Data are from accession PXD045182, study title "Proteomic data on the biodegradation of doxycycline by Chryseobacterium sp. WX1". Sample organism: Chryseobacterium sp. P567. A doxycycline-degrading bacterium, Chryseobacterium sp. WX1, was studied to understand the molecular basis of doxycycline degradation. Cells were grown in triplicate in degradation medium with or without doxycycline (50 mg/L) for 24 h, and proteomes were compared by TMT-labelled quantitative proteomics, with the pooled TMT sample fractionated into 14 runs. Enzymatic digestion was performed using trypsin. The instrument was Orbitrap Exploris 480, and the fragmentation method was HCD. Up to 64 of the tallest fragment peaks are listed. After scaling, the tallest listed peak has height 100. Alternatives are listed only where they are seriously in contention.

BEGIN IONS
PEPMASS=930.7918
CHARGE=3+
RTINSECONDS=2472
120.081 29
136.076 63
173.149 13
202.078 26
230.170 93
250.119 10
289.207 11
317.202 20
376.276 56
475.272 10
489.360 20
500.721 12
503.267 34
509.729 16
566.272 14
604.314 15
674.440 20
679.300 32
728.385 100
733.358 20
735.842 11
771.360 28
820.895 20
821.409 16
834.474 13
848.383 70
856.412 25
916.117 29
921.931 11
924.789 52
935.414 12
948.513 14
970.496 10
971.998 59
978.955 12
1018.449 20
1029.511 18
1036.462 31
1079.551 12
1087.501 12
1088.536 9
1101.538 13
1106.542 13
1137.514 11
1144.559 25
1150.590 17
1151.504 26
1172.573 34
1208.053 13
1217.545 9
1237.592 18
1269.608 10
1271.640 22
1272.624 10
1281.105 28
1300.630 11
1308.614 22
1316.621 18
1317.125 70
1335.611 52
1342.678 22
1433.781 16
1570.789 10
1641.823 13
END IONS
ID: unidentified
Measured neutral mass: 2789.354 Da